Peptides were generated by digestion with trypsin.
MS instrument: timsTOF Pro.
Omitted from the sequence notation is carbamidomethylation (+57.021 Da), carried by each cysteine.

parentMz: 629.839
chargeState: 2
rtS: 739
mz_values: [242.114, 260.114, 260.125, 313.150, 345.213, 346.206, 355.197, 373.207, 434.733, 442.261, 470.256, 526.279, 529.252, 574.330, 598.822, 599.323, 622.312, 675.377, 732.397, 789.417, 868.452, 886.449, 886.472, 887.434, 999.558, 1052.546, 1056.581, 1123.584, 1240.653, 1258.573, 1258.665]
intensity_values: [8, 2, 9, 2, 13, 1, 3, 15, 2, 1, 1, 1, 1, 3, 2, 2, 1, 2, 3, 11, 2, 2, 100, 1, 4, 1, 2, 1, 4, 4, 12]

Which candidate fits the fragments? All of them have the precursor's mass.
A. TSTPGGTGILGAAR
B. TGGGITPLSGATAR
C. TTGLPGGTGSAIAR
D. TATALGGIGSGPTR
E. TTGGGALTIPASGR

Pick C, TTGLPGGTGSAIAR.

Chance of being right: 99%
Marked peaks: 574.330 [y6], 675.377 [y7], 732.397 [y8], 789.417 [y9], 886.472 [y10], 999.558 [y11], 1056.581 [y12], 260.125 [b3], 373.207 [b4], 470.256 [b5], 868.452 [y10-18], 434.733 [y10-18(2+)], 242.114 [b3-18], 355.197 [b4-18], 345.213 [a4], 1258.665 [precursor], 313.150 [int. PGGT]